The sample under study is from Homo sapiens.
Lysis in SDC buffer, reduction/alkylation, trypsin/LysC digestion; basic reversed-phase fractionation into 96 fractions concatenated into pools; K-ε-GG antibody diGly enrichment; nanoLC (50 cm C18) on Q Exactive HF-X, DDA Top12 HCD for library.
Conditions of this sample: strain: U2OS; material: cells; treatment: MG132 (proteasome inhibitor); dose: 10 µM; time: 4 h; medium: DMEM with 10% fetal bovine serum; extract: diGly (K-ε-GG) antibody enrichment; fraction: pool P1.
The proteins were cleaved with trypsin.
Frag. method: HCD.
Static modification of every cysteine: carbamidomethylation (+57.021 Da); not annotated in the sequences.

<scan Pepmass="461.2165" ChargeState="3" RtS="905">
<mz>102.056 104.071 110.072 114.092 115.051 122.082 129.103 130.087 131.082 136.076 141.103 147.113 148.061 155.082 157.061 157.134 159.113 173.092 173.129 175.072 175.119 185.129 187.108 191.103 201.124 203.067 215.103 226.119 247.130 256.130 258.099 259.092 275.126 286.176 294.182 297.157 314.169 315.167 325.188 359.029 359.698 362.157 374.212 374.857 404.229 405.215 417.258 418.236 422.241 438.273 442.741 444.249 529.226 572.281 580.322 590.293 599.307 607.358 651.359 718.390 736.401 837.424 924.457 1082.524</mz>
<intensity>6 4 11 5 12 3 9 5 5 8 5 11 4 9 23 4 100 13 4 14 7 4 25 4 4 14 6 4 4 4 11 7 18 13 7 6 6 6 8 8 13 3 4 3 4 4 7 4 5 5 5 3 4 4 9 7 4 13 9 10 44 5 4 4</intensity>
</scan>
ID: SDPGTSGEAYK[GG]R
Est. probability: 0.90
Not ruled out: nothing close
Modified residues: a diglycine remnant of ubiquitin on K11; Elemental formula: C56H88N18O23; Calculated mass: 1380.6270 Da; Error: +0.5 ppm; Protein: Presenilin-associated rhomboid-like protein, mitochondrial (PARL, Q9H300); Protein positions: 65-76; Organism: Homo sapiens; Precursor neutral mass: 1380.628 Da
Fragment ions: 102.06 = imm E | 136.08 = imm Y | 175.07 = a2 | 175.12 = y1 | 203.07 = b2 | 417.26 = y2 | 580.32 = y3 | 590.29 = y10++ | 651.36 = y4 | 837.42 = y6 | 924.46 = y7 | 1082.52 = y9